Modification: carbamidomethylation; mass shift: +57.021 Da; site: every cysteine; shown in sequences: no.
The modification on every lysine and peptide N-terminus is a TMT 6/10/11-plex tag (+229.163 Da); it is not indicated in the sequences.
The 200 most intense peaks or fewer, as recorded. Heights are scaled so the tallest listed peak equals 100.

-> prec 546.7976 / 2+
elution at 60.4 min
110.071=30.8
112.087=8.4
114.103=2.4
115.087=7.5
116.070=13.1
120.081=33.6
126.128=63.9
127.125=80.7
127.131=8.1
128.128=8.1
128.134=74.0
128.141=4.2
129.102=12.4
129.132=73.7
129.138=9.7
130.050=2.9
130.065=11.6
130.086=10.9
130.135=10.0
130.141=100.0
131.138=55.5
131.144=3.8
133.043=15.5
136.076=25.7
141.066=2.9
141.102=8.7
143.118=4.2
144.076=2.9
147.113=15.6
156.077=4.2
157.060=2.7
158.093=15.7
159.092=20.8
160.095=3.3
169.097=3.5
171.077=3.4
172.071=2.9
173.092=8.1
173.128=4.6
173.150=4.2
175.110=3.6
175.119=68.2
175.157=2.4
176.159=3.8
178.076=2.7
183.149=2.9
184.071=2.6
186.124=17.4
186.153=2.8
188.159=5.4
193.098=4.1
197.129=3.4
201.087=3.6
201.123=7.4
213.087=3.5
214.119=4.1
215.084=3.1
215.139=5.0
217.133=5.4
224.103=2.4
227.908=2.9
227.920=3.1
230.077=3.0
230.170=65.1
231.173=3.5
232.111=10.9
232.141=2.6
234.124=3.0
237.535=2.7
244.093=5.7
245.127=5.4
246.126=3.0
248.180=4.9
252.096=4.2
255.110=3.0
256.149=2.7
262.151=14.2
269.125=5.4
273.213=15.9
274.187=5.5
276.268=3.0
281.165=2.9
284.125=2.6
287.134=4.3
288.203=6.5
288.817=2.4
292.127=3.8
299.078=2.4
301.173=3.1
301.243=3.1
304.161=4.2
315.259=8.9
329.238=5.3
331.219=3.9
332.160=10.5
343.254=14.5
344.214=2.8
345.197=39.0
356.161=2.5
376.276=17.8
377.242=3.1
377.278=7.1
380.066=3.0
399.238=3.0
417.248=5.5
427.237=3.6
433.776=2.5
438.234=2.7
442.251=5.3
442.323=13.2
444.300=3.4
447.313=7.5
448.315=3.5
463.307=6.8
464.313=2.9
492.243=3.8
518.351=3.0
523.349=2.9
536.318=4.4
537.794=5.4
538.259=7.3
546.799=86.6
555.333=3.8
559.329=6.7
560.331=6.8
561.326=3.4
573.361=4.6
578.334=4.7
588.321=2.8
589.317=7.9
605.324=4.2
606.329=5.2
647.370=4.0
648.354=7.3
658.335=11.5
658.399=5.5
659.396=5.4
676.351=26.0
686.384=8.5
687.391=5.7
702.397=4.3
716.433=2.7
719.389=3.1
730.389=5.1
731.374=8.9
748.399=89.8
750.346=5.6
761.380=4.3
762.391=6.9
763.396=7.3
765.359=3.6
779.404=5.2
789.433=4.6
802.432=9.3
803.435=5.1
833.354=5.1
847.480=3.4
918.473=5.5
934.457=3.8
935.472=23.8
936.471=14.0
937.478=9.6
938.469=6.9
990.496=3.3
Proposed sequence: DPFSIER
Conf.: firm, 98%
Formula: C46[13C]4H78N11[15N]O15 | Monoisotopic mass: 1091.5814 Da | Explained intensity: 57% | Source protein: Cytoplasmic polyadenylation element-binding protein 1 (CPEB1, Q9BZB8) | Position in protein: 271-277 | Species: Homo sapiens | Residues the ladder does not order: none
Peak labels: reporter ion 130.141, y6 748.399, precursor(2+) 546.799, reporter ion 127.125, reporter ion 128.134, reporter ion 129.132, y1 175.119, intact tag 230.170, reporter ion 126.128, reporter ion 131.138, b1 345.197, imm(F) 120.081, b4 676.351, y1-17 158.093, b4-18 658.335, internal-PFS 332.160, reporter ion 130.135, reporter ion 129.138, y6-17 731.374, imm(R-17) 112.087, reporter ion 128.128, reporter ion 127.131, b3 589.317, a4 648.354, y3 417.248, b6 918.473, precursor-18(2+) 537.794, b2 442.251, y6-18 730.389, b5 789.433, y2-17 287.134, y2 304.161, reporter ion 128.141, reporter ion 131.144, intact tag isotope 231.173, a3 561.326, y3-18 399.238

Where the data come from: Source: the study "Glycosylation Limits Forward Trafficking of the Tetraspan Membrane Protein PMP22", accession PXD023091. Sample species: Homo sapiens. The sample: strain: HEK293; material: cell lysate; treatment: anti-myc co-immunoprecipitation (PMP22 bait); extract: anti-myc immunoprecipitate; method: TMT 6-plex, MudPIT LC-MS/MS. Enzymatic digestion was performed using trypsin. The peptide ions were fragmented by HCD.